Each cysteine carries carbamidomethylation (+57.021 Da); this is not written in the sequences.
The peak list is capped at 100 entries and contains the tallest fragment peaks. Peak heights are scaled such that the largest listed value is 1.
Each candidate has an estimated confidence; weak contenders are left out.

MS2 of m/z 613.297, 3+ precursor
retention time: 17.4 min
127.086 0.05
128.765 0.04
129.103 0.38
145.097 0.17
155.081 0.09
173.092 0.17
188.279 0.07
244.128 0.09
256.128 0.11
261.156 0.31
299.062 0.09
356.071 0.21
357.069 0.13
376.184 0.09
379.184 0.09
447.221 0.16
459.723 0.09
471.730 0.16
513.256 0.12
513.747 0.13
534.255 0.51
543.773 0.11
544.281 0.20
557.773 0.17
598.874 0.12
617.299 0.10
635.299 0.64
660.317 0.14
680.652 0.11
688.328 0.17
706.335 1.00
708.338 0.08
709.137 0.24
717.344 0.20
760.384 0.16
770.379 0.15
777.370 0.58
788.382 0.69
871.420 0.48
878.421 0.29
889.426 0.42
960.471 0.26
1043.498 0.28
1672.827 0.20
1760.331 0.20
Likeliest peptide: KLESSN[Deamidated]GATATAATSADNK [very likely, 95%]
Modifications: deamidation on N6
Elemental formula: C73H124N22O33
Monoisotopic mass: 1836.8701 Da
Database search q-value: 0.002
Protein match: TATA-binding protein-associated factor (TAF14, A0A1D8PH31)
Order not fixed by the main ion series: K1-N6, N18-K19
Explained peaks:
706.335 y7
788.382 b8
635.299 y6
777.370 y8
534.255 y5
871.420 b9-H2O
889.426 b9
129.103 y1-H2O
261.156 y2
878.421 y9
1043.498 b11-H2O
960.471 b10
717.344 b7
145.097 int(AT-CO)
173.092 int(AT)
688.328 y7-H2O
557.773 b12-H2O++
447.221 y4
760.384 a8
471.730 b10-H2O++
770.379 b8-H2O
660.317 b6
617.299 y6-H2O
155.081 int(AT-H2O)
244.128 y2-NH3
376.184 y3

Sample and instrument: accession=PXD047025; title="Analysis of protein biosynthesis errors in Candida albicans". The sample comes from Candida albicans. Conditions of this sample: strain: T0; genotype: wild type; material: cells; medium: YPD; time: exponential phase (OD 1.0-1.5). Digestion protease: trypsin. Data acquired on Q Exactive.